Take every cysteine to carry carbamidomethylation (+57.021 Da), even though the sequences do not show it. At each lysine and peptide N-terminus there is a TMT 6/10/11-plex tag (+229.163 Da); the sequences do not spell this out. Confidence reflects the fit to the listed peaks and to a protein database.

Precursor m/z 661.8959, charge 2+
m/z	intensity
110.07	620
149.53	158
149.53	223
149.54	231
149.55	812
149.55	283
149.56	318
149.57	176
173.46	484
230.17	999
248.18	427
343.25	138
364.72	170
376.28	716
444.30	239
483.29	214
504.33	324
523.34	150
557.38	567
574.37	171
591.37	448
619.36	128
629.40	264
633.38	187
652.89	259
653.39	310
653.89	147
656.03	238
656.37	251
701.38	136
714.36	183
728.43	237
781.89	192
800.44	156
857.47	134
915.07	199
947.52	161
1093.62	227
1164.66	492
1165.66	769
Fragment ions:
376.28  y1
523.34  y2
701.38  b5
800.44  b6
947.52  b7
652.89  precursor-H2O(2+)
230.17  whole tag
653.39  precursor-H2O(2+) M+1
Putative peptide: TNNAAVFK
Confidence: 0.35
Lower-ranked matches: TQNQVFK (0.25)
More than one peptide fits the precursor and some of the fragments.
Precursor neutral mass: 1321.777 Da

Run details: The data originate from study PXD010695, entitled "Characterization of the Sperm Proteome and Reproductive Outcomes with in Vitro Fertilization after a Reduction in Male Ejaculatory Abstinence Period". The specimen is from Homo sapiens. Recorded for this sample: material: sperm from semen; clinical group: normal. The peptides result from digestion with trypsin. Fragmentation by HCD; spectra measured on Orbitrap Fusion.